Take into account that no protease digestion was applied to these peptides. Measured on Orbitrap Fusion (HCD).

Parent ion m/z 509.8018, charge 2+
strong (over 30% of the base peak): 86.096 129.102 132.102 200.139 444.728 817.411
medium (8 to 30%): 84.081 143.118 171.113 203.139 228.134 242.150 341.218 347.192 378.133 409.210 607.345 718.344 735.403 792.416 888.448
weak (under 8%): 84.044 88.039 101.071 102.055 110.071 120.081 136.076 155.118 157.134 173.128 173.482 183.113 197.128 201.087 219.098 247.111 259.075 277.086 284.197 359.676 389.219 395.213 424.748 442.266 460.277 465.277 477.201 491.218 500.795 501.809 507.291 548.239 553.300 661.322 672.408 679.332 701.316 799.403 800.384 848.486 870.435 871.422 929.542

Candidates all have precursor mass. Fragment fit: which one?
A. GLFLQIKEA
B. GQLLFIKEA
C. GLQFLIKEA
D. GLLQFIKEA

D

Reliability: very high
Explained peaks:
| m/z | ion |
|---|---|
| 84.044 | imm. E-H2O |
| 84.081 | imm. K-NH3 |
| 86.096 | imm. L/I |
| 101.071 | imm. Q |
| 102.055 | imm. E |
| 120.081 | imm. F |
| 143.118 | a2 |
| 171.113 | b2 |
| 201.087 | y2-H2O |
| 219.098 | y2 |
| 284.197 | b3 |
| 347.192 | y3 |
| 389.219 | internal-LQF |
| 424.748 | y7++ |
| 442.266 | y4-H2O |
| 460.277 | y4 |
| 465.277 | b8++ |
| 500.795 | prec-H2O++ |
| 607.345 | y5 |
| 672.408 | b6 |
| 735.403 | y6 |
| 848.486 | y7 |
| 929.542 | b8 |
Probably mixed in: NLITEM(ox)VAL (2+), giving y1 132.102, y2 203.139, b2 228.134, b3 341.218, y6 679.332, b6 718.344, y7 792.416, b7 817.411, b8 888.448